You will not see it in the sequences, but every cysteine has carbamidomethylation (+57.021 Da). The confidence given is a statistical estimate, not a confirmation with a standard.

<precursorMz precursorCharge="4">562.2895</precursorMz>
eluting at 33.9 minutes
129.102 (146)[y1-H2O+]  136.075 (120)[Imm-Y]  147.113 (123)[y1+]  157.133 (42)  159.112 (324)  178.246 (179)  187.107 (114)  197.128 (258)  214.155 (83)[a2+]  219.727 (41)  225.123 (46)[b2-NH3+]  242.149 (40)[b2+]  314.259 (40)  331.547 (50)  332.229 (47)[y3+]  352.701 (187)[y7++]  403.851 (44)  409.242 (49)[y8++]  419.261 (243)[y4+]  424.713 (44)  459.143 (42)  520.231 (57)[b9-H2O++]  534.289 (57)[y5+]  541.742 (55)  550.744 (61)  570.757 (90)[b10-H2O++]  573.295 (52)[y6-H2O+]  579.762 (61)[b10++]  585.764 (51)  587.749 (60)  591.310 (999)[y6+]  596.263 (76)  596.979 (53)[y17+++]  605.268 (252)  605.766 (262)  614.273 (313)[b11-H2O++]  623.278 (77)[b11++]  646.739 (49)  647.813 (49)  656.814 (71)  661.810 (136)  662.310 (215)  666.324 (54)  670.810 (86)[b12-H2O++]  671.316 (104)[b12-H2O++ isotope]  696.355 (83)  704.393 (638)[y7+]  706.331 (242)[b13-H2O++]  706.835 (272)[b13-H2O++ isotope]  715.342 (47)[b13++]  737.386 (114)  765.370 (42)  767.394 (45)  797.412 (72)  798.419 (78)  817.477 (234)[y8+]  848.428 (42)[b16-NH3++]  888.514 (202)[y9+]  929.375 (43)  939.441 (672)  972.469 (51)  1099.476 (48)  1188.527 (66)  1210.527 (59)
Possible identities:
1. QLTDGQHNYTSIALLGDSGKK (0.99)
Formula: C96H156N28O34; Calculated monoisotopic mass: 2245.1339 Da; Intensity explained: 54%; Cleavages seen: 12 of 20; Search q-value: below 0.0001; Precursor neutral mass: 2245.129 Da; Order not shown by the fragments: Q1-L2, T3-D4, G5-T10, G19-K20

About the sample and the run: The sample was obtained from Prevotella intermedia ATCC 25611 = DSM 20706. Sample details: strain: ATCC 25611. The digest was prepared with trypsin. Tandem mass spectra were obtained on Orbitrap Fusion Lumos.